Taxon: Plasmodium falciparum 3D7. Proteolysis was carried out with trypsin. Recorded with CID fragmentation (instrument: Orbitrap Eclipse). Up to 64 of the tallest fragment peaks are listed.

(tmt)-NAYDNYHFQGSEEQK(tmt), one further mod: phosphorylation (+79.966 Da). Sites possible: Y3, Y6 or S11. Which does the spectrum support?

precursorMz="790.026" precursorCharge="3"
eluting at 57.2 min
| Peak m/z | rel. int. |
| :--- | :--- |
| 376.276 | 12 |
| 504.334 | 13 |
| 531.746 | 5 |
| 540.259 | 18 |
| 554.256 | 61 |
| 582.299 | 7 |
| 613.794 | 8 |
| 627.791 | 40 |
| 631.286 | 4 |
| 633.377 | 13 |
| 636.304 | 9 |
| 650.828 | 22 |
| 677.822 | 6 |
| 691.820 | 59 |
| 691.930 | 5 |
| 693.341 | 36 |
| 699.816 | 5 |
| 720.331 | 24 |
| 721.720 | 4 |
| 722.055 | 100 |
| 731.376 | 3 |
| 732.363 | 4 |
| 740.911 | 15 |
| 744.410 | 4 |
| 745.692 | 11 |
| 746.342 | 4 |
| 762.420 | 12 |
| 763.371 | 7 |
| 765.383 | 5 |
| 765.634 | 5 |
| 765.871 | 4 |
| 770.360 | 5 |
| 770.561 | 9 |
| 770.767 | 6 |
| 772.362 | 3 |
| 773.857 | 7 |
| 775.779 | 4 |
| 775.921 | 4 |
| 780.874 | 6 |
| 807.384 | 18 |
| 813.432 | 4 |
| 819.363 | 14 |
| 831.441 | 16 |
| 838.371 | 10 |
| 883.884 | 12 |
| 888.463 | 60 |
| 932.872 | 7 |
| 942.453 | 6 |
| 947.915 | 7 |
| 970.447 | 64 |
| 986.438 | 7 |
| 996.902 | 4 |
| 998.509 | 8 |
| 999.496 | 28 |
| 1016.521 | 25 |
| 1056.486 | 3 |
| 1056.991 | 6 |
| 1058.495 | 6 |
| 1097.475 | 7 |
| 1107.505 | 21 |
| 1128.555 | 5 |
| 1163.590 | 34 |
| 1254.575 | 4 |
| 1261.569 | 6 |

A modification at S11 accounts for b7 2+ at 554.256, b9 2+ at 691.820 and b6 at 970.447, whereas one at Y6 does not. Checked against b7 2+ at 554.256, b9 2+ at 691.820 and b6 at 970.447: S11 fits, no fit for Y3. (tmt)-NAYDNYHFQGS(ph)EEQK(tmt), modified at S11.

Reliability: 0.99
Fragment annotation:
- 376.28: y1
- 504.33: y2
- 554.26: b7 2+
- 582.30: y8-H3PO4 2+
- 627.79: b8 2+
- 631.29: y8 2+
- 633.38: y3
- 650.83: y9-H3PO4 2+
- 691.82: b9 2+
- 693.34: b4
- 699.82: y9 2+
- 720.33: b10 2+
- 732.36: y10-H3PO4 2+
- 744.41: y4-H2O
- 762.42: y4
- 807.38: b5
- 819.36: b12-H3PO4 2+
- 831.44: y5-H3PO4
- 838.37: y11 2+
- 883.88: b13-H3PO4 2+
- 888.46: y6-H3PO4
- 932.87: b13 2+
- 942.45: a6
- 947.92: b14-H3PO4 2+
- 970.45: b6
- 986.44: y6
- 996.90: b14 2+
- 1016.52: y7-H3PO4
- 1097.48: y7-NH3
- 1107.51: b7
- 1163.59: y8-H3PO4
- 1254.58: b8
- 1261.57: y8